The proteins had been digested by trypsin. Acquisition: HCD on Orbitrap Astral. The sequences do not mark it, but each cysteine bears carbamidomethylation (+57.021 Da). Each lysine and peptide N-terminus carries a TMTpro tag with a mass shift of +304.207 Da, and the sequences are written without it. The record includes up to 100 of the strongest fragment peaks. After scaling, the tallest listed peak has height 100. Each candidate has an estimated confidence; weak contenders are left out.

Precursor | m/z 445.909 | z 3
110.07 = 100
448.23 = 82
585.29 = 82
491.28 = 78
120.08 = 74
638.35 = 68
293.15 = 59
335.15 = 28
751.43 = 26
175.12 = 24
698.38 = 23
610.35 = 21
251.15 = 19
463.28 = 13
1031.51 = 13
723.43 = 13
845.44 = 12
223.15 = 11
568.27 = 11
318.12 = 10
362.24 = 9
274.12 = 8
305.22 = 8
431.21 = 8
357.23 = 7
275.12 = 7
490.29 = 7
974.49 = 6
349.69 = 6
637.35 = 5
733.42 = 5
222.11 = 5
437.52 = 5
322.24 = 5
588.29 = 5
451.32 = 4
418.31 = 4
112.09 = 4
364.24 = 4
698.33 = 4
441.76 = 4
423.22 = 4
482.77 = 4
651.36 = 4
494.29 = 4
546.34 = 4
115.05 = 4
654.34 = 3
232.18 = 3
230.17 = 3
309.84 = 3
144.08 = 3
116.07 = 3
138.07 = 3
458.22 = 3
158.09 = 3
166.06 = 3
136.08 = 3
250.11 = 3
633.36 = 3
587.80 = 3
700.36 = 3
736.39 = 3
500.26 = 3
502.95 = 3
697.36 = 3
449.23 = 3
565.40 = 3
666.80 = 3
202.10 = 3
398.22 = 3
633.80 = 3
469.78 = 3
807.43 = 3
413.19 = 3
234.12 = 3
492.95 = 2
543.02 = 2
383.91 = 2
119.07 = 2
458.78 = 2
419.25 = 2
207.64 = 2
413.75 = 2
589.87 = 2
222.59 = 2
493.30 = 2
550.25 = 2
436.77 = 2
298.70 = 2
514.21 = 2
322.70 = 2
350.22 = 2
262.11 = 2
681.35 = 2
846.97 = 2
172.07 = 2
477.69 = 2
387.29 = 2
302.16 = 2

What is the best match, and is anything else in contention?
  GEFLHLCR	99%

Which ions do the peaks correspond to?
Imm-H: 110.07
Imm-R-NH3: 112.09
Imm-F: 120.08
y1-NH3: 158.09
y1: 175.12
LH-CO internal: 223.15
LH internal: 251.15
LC internal: 274.12
y4 2+: 293.15
intact tag: 305.22
y2-NH3: 318.12
y2: 335.15
y5 2+: 349.69
b1: 362.24
LHL internal: 364.24
FLH internal: 398.22
y6 2+: 423.22
y3-NH3: 431.21
y3: 448.23
a2: 463.28
b2: 491.28
y4-NH3: 568.27
y4: 585.29
a3: 610.35
b3: 638.35
y5-NH3: 681.35
y5: 698.38
a4: 723.43
b4-H2O: 733.42
b4: 751.43
y6: 845.44
y7: 974.49

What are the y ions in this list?
y1, y2, y3, y4, y5, y6 and y7.